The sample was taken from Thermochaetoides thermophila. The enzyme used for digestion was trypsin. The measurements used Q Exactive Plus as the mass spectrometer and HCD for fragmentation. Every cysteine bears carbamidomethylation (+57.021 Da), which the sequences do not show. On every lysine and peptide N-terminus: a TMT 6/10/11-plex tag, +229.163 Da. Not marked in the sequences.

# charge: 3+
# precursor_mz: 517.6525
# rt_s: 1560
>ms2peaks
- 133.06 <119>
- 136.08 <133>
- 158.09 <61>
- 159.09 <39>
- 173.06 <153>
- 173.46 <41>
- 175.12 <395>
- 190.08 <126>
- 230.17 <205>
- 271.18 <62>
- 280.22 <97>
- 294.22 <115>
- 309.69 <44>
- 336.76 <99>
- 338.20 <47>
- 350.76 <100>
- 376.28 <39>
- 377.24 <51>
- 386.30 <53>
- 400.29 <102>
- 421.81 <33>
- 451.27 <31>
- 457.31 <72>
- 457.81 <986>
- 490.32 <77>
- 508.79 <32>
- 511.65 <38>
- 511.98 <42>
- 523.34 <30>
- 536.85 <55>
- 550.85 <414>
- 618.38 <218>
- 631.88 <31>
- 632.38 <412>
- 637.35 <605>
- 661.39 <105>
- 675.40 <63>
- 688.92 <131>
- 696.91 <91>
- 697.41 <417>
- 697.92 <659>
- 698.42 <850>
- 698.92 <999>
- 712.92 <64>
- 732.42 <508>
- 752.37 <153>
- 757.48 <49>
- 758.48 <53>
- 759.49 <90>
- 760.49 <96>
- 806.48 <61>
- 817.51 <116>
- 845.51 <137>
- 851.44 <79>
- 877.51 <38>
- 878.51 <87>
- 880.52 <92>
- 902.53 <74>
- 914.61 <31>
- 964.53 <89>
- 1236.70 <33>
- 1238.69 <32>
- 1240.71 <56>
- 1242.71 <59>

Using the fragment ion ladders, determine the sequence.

The precursor appears at m/z 517.6525 with charge 3+; its neutral mass is 1549.936 Da.

Here is the y series, read from the C-terminus and starting from water plus a proton (19.018):
y1 175.12: +156.10 = R
y3 451.27: +276.15 = tentatively L/I + Y, order unknown
y4 637.35: +186.08 = W
y5 752.37: +115.02 = D
y6 851.44: +99.07 = V
y7 964.53: +113.09 = L/I
Remainder from the last y ion to MH+: 586.41 = K(+229.16) with the terminal +229.16

These singly charged ions give only part of the sequence: KLVDW[gap 276.15]R. Read L as L or I.

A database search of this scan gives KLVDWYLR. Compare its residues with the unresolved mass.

YL weighs 276.147, for the gap of 276.15.
Its calculated mass is 1549.939 Da, and the precursor gives 1549.936.

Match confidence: 99%
Peaks accounted for: 136.08 Imm-Y, 158.09 y_1-NH3, 159.09 Imm-W, 175.12 y_1, 230.17 whole tag, 271.18 y_2-NH3, 294.22 b_1++, 350.76 b_2++, 400.29 b_3++, 451.27 y_3, 457.81 b_4++, 511.65 prec-H2O+++, 511.98 prec-H2O+++ isotope, 550.85 b_5++, 632.38 b_6++, 637.35 y_4, 688.92 b_7++, 752.37 y_5, 851.44 y_6, 914.61 b_4, 964.53 y_7